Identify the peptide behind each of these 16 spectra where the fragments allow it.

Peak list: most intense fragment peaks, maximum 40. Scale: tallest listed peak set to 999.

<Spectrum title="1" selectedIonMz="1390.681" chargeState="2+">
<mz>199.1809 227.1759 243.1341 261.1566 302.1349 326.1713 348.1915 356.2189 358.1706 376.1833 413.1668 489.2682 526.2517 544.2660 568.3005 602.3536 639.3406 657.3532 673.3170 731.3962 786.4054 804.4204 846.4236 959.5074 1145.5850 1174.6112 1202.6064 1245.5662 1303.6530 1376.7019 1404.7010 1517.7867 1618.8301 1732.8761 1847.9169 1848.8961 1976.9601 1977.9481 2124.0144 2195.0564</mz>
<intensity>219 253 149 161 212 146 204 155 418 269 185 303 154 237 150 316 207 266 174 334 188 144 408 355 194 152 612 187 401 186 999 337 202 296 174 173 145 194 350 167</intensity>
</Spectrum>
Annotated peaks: none
Possible identities: no peptide assigned
Neutral mass: 2779.347 Da

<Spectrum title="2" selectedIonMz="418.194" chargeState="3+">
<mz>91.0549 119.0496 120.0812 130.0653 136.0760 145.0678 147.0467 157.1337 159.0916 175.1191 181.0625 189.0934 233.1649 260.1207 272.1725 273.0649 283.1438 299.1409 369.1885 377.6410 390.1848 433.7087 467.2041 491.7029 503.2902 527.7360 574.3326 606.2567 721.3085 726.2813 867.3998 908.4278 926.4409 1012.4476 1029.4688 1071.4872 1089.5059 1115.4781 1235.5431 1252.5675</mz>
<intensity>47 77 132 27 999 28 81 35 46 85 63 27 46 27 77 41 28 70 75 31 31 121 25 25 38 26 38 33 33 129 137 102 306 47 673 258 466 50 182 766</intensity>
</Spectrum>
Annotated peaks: 120.0812 [imm. F], 136.0760 [imm. Y], 175.1191 [y(1)], 272.1725 [y(2)], 299.1409 [a(2)], 369.1885 [y(3)-NH3], 908.4278 [y(7)-H2O], 926.4409 [y(7)], 1071.4872 [y(8)-H2O], 1089.5059 [y(8)], 1252.5675 [precursor]
Possible identities:
- YYFIEINPR, carrying a calcium ion in place of two protons (+37.947 Da) at an undetermined site	0.90
Neutral mass: 1251.560 Da

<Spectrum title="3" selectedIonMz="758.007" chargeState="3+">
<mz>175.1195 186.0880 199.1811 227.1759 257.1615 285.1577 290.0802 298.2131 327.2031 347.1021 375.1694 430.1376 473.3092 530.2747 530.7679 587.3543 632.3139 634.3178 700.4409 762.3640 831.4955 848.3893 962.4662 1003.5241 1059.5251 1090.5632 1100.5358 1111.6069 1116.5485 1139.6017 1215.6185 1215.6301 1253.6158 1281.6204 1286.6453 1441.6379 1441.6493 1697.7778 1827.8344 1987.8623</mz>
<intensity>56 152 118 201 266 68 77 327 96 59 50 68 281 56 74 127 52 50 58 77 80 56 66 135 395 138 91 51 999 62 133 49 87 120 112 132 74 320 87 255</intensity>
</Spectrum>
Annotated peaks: 186.0880 [b(3)], 257.1615 [a(4)], 285.1577 [b(4)], 327.2031 [internal PTK], 347.1021 [internal C[Carbamidomethyl]EG], 473.3092 [y(4)], 587.3543 [y(5)], 632.3139 [y(11)-H2O^2], 700.4409 [y(6)], 1003.5241 [y(9)], 1100.5358 [y(10)-H2O], 1281.6204 [y(11)], 1441.6493 [y(12)], 1827.8344 [y(16)], 1987.8623 [y(17)]
Possible identities:
- AGGVC[Carbamidomethyl]EGTVC[Carbamidomethyl]YS[Formyl]GDMLNPTKK	0.25
- AGGVC[Carbamidomethyl]EGT[Formyl]VC[Carbamidomethyl]YSGDMLNPTKK	0.05
- something else	0.70
Neutral mass: 2270.999 Da

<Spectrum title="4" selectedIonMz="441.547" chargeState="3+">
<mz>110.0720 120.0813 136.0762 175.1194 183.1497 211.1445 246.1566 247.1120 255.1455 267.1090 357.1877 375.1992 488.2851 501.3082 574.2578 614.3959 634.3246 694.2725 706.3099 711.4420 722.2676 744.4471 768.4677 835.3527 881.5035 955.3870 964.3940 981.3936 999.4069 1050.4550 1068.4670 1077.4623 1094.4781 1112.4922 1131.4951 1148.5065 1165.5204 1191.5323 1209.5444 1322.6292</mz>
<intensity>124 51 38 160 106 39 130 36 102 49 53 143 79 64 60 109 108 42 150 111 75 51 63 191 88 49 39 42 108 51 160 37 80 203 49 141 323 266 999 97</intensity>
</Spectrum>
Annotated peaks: 175.1194 [y(1)], 183.1497 [a(2)], 211.1445 [b(2)], 246.1566 [y(2)], 357.1877 [y(3)-H2O], 375.1992 [y(3)], 488.2851 [y(4)], 722.2676 [internal PLTQDE[Cation:Ca]], 835.3527 [b(7)], 981.3936 [y(8)-H2O], 999.4069 [y(8)], 1094.4781 [y(9)-H2O], 1112.4922 [y(9)], 1131.4951 [b(10)-NH3], 1148.5065 [b(10)], 1191.5323 [y(10)-H2O], 1209.5444 [y(10)], 1322.6292 [precursor]
Possible identities:
- LPLTQDEIEAR, carrying a calcium ion in place of two protons (+37.947 Da) at an undetermined site	0.90
Neutral mass: 1321.619 Da

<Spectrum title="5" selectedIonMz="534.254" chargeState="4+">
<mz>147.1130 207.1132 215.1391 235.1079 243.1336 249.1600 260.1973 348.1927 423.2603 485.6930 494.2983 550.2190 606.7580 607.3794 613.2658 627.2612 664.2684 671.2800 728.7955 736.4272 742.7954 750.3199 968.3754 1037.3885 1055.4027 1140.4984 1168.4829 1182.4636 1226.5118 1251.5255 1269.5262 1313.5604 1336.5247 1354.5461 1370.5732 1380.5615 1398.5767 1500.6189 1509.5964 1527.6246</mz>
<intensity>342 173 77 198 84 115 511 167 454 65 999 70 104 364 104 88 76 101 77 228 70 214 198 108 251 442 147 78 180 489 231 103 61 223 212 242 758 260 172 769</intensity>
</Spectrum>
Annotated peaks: 147.1130 [y(1)], 207.1132 [internal AY-CO], 215.1391 [internal LT], 235.1079 [internal AY], 243.1336 [internal IE], 260.1973 [y(2)], 348.1927 [internal LAY], 423.2603 [y(3)], 494.2983 [y(4)], 607.3794 [y(5)], 736.4272 [y(6)], 968.3754 [b(8)], 1037.3885 [b(9)-H2O], 1055.4027 [b(9)], 1140.4984 [a(10)], 1168.4829 [b(10)], 1251.5255 [b(11)-H2O], 1269.5262 [b(11)], 1380.5615 [b(12)-H2O], 1398.5767 [b(12)], 1509.5964 [b(13)-H2O], 1527.6246 [b(13)]
Possible identities:
- ADLEMQIESLTEELAYLK and a calcium ion in place of two protons (+37.947 Da), position not fixed by the fragments	0.90
Neutral mass: 2132.987 Da

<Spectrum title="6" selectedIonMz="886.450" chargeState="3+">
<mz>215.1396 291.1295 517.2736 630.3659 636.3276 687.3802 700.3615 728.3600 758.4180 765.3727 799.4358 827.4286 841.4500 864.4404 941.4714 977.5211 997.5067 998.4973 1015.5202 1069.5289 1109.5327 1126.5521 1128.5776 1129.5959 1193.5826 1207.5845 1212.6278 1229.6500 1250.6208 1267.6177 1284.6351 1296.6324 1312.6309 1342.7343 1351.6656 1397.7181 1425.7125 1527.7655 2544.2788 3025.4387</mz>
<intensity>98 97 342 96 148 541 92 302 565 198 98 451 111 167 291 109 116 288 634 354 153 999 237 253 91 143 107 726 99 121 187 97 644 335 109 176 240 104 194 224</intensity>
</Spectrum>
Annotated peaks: 636.3276 [y(4)], 765.3727 [y(5)], 864.4404 [y(6)], 977.5211 [y(7)], 997.5067 [y(17)^2], 1193.5826 [y(9)], 1207.5845 [b(10)], 1250.6208 [y(10)], 1351.6656 [y(11)]
Possible identities:
- LQVEH[Carbamidomethyl]PVSEMVTGTDLVEWQFR	0.25
- LQVE[Carbamidomethyl]HPVSEMVTGTDLVEWQFR	0.05
- something else	0.70
Neutral mass: 2656.328 Da

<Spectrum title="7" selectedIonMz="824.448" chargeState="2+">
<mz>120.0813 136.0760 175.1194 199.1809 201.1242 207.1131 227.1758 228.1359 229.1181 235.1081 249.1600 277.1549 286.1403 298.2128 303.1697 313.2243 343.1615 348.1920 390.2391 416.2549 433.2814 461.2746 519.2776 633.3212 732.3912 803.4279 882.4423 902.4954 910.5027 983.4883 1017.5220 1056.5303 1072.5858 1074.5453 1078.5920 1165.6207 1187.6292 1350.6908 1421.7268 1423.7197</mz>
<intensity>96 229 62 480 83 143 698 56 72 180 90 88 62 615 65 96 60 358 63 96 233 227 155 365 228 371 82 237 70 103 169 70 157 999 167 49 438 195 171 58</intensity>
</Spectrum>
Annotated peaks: 136.0760 [imm. Y], 199.1809 [a(2)], 201.1242 [internal S[Formyl]I-CO], 207.1131 [internal AY-CO], 227.1758 [b(2)], 229.1181 [internal S[Formyl]I], 235.1081 [internal AY], 249.1600 [internal YL-CO], 277.1549 [internal YL], 286.1403 [internal LGD], 298.2128 [b(3)], 343.1615 [internal GDVA], 348.1920 [internal LAY], 433.2814 [a(4)], 461.2746 [b(4)], 519.2776 [y(5)], 633.3212 [y(6)], 732.3912 [y(7)], 803.4279 [y(8)], 902.4954 [y(9)], 1017.5220 [y(10)], 1056.5303 [y(11)-H2O], 1074.5453 [y(11)], 1187.6292 [y(12)], 1350.6908 [y(13)], 1421.7268 [y(14)]
Possible identities:
- LLAYLGDVAVNGSS[Formyl]IK	0.45
- LLAYLGDVAVNGS[Formyl]SIK	0.45
Neutral mass: 1646.881 Da

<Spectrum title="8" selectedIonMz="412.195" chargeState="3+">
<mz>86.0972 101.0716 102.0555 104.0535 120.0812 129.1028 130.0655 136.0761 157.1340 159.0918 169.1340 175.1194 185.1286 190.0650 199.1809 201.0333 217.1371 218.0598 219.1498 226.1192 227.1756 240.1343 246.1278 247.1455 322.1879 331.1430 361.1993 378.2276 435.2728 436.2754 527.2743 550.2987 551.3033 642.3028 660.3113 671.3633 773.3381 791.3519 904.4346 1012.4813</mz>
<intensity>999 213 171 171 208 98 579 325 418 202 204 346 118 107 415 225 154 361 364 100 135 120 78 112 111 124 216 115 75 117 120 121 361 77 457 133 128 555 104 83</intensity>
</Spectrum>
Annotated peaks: 86.0972 [imm. L/I], 104.0535 [imm. M], 159.0918 [imm. W], 175.1194 [y(1)], 190.0650 [a(2)], 199.1809 [internal LL-CO], 218.0598 [b(2)], 227.1756 [internal LL], 331.1430 [b(3)], 361.1993 [y(2)], 527.2743 [y(4)-H2O], 642.3028 [y(5)-H2O], 660.3113 [y(5)], 773.3381 [b(7)-H2O], 791.3519 [b(7)], 904.4346 [y(7)]
Possible identities:
- GC[Carbamidomethyl]LLMDTT[Dehydrated]WR	0.35
- GC[Carbamidomethyl]LLMDT[Dehydrated]TWR	0.30
- GC[Carbamidomethyl]LLMD[Dehydrated]TTWR	0.20
Neutral mass: 1233.563 Da

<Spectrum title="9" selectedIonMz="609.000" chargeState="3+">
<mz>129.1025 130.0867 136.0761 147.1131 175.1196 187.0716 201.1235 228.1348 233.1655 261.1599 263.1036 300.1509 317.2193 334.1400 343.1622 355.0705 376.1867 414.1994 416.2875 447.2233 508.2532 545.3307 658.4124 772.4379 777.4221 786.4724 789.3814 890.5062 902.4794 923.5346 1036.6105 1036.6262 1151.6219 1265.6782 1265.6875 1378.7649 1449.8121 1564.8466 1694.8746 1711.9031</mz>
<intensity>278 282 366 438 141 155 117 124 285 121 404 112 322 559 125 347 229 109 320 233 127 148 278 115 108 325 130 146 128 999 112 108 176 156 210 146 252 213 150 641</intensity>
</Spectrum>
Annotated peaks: none
Possible identities: no reliable match
Neutral mass: 1823.978 Da

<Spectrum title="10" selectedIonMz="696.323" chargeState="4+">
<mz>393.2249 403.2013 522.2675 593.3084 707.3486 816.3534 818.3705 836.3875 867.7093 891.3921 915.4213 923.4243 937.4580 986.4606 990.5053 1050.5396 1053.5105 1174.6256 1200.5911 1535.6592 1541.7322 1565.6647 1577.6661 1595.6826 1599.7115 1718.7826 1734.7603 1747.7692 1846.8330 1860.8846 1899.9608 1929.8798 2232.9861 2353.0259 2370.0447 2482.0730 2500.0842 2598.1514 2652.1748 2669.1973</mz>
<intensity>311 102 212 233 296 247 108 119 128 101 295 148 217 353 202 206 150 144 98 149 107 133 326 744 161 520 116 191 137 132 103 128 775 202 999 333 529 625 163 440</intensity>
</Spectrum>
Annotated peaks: none
Possible identities: unknown
Neutral mass: 2781.263 Da

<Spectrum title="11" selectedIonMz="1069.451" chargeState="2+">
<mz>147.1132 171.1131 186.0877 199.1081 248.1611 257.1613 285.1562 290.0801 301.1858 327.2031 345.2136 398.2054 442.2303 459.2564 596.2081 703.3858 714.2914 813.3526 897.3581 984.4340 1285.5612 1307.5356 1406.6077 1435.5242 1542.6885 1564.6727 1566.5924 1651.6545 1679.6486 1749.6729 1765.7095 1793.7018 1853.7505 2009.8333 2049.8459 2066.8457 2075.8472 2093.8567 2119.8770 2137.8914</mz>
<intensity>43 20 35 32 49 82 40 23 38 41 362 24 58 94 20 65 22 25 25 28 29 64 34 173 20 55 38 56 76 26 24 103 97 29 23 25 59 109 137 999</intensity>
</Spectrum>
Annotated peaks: 147.1132 [y(1)], 171.1131 [internal PT-CO], 186.0877 [b(3)], 199.1081 [internal PT], 248.1611 [y(2)], 257.1613 [a(4)], 285.1562 [b(4)], 327.2031 [y(3)-H2O], 345.2136 [y(3)], 442.2303 [y(4)-NH3], 459.2564 [y(4)], 596.2081 [b(6)], 703.3858 [y(6)], 1285.5612 [y(11)], 1435.5242 [b(14)], 1542.6885 [y(14)], 1651.6545 [a(16)], 1679.6486 [b(16)], 1765.7095 [a(17)], 1793.7018 [b(17)], 1853.7505 [y(16)], 2009.8333 [y(18)], 2049.8459 [y(19)-NH3], 2066.8457 [y(19)], 2137.8914 [precursor]
Possible identities:
- AGGVC[Carbamidomethyl]EGTVC[Carbamidomethyl]YSGDMLNPTK with a sodium ion in place of a proton (+21.982 Da); the site is not settled	0.90
Neutral mass: 2136.887 Da

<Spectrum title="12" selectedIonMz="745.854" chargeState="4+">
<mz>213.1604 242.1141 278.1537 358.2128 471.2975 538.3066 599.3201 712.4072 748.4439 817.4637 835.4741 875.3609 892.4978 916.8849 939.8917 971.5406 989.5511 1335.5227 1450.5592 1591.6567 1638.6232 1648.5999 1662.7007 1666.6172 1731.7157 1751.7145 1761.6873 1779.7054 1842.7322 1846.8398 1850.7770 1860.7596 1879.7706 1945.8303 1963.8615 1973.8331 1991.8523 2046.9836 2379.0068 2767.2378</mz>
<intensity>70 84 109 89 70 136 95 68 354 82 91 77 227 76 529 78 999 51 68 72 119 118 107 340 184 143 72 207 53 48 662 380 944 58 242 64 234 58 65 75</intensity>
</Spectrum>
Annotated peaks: none
Possible identities: no reliable match
Neutral mass: 2979.387 Da

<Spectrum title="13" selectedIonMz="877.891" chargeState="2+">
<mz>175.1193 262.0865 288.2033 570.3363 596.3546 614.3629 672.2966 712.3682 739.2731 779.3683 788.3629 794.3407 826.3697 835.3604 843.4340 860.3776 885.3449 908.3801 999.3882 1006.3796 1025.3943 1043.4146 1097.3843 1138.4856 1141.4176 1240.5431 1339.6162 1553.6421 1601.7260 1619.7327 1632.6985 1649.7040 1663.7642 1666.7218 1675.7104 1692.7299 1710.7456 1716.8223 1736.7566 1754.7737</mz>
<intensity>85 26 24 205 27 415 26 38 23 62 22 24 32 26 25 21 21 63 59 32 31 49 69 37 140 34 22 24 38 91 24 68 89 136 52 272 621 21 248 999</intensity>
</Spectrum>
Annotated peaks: 175.1193 [y(1)], 262.0865 [b(2)], 288.2033 [y(2)], 596.3546 [y(5)-H2O], 614.3629 [y(5)], 712.3682 [y(6)-NH3], 843.4340 [y(7)], 1141.4176 [b(9)], 1754.7737 [precursor]
Possible identities:
- TC[Carbamidomethyl]LLEQENDPTQLR with a potassium ion in place of a proton (+37.956 Da); the site is not settled	0.40
- something else	0.60
Neutral mass: 1753.767 Da

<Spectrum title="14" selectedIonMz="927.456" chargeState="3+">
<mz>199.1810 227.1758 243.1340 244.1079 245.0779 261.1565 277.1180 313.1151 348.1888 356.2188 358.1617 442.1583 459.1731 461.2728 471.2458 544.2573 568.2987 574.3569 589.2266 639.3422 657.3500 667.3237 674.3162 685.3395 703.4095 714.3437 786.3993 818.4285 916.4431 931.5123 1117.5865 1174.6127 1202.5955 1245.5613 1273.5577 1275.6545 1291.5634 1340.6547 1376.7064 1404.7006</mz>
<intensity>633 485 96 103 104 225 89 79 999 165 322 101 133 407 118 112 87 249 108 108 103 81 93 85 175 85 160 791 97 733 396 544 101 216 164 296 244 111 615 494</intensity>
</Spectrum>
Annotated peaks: 199.1810 [a(2)], 227.1758 [b(2)], 243.1340 [internal LE], 244.1079 [internal GW], 245.0779 [internal ED], 261.1565 [y(2)], 277.1180 [internal FE], 348.1888 [y(3)], 356.2188 [b(3)], 358.1617 [internal LDE], 461.2728 [y(4)], 471.2458 [internal LDEL], 568.2987 [b(5)-H2O], 574.3569 [y(5)], 639.3422 [b(6)-H2O], 657.3500 [b(6)], 786.3993 [b(7)-H2O], 818.4285 [y(7)], 931.5123 [y(8)], 1117.5865 [y(9)], 1174.6127 [y(10)], 1273.5577 [b(11)-H2O], 1275.6545 [y(11)], 1291.5634 [b(11)], 1376.7064 [y(12)]
Possible identities:
- LLETEAFEDNT[Formyl]ITTGWLDELISNK	0.70
- LLETEAFEDNTIT[Formyl]TGWLDELISNK	0.05
- something else	0.25
Neutral mass: 2779.346 Da

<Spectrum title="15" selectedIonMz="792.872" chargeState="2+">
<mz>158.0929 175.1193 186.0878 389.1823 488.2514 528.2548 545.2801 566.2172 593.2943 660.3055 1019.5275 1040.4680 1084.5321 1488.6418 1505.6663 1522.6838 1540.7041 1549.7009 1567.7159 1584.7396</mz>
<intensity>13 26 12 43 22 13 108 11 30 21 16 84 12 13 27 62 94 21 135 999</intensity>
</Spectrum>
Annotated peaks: 158.0929 [a(2)], 175.1193 [y(1)], 186.0878 [b(2)], 528.2548 [y(4)-NH3], 545.2801 [y(4)], 566.2172 [b(6)], 660.3055 [y(5)], 1019.5275 [y(8)], 1040.4680 [b(10)], 1584.7396 [precursor]
Possible identities:
- NAGTAEFLVDQQNR and a sodium ion in place of a proton (+21.982 Da), position not fixed by the fragments	0.40
- something else	0.60
Neutral mass: 1583.729 Da

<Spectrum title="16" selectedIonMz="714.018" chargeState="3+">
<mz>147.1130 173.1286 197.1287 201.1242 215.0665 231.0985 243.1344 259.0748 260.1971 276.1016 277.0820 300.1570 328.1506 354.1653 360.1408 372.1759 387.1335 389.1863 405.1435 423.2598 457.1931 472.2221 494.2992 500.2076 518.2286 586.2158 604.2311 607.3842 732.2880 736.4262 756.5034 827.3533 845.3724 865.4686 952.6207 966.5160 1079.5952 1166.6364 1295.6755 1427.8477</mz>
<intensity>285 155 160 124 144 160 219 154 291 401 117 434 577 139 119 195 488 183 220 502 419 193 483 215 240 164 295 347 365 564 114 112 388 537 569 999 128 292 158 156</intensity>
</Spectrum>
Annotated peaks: 147.1130 [y(1)], 173.1286 [internal SL-CO], 201.1242 [internal SL], 215.0665 [b(2)], 231.0985 [internal TE], 243.1344 [internal LE], 260.1971 [y(2)], 276.1016 [internal M[Oxidation]Q], 300.1570 [a(3)], 328.1506 [b(3)], 354.1653 [internal EEL-H2O], 360.1408 [internal TEE], 372.1759 [internal EEL], 387.1335 [internal EM[Oxidation]Q-H2O], 389.1863 [internal M[Oxidation]QI], 405.1435 [internal EM[Oxidation]Q], 423.2598 [y(3)], 457.1931 [b(4)], 494.2992 [y(4)], 518.2286 [internal LEM[Oxidation]Q], 586.2158 [b(5)-H2O], 604.2311 [b(5)], 607.3842 [y(5)], 732.2880 [b(6)], 736.4262 [y(6)], 845.3724 [b(7)], 865.4686 [y(7)], 966.5160 [y(8)], 1079.5952 [y(9)], 1166.6364 [y(10)], 1295.6755 [y(11)]
Possible identities:
- [Formyl]-ADLEM[Oxidation]QIESLTEELAYLK	0.90
Neutral mass: 2139.032 Da; Order taken from the database: A1-D2

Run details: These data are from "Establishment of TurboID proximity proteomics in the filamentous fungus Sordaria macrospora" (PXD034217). The sample was prepared from Sordaria macrospora. Protease used: trypsin. The data come from Q Exactive HF. Note that fragments of known charge are reported as if singly charged.